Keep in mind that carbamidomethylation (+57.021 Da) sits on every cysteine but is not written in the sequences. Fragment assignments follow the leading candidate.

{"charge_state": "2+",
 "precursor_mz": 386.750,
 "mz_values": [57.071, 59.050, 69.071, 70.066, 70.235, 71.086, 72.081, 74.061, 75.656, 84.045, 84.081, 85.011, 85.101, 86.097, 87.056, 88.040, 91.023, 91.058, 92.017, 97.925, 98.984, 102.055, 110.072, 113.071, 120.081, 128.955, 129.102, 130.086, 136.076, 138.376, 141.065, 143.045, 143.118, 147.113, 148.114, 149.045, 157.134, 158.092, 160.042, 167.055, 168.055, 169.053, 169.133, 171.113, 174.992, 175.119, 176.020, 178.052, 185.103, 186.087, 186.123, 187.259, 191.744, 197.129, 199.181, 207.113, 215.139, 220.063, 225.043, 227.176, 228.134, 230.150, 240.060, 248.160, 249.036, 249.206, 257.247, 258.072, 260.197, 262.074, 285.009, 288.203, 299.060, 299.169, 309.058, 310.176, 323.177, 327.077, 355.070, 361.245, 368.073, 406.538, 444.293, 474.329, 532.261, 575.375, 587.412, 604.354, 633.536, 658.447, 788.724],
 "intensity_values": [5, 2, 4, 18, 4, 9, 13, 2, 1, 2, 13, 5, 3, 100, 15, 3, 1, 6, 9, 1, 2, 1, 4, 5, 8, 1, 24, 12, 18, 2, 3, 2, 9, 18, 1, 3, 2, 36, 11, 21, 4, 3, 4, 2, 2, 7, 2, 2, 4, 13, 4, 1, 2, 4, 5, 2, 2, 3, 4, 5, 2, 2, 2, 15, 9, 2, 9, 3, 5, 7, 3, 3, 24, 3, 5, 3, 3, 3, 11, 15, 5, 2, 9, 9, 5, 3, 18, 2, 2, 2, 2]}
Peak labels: 147.113: y1, 248.160: y2, 361.245: y3, 474.329: y4, 587.412: y5, 186.087: b2, 299.169: b3, 129.102: y1-18, 130.086: y1-17, 230.150: y2-18, 158.092: a2, 74.061: immonium T, 84.081: immonium K-17, 86.097: immonium L/I, 87.056: immonium N
Candidate: ANLIITK, 60%

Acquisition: Organism of origin: Flavobacterium johnsoniae. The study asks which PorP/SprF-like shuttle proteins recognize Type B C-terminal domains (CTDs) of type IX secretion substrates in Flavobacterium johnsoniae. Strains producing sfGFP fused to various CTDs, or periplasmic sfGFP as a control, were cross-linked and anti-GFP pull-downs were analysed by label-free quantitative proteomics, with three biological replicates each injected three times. Recorded for this sample: strain: CJ1827 (streptomycin-resistant derivative of ATCC 17061); material: cell lysate; medium: Casitone Yeast Extract (CYE); extract: anti-GFP co-immunoprecipitation after DSSO cross-linking. Proteins were cut into peptides with trypsin. Data were collected on Q Exactive Plus. The peak lists were processed by MaxQuant, which moves fragments of known charge to their 1+ m/z.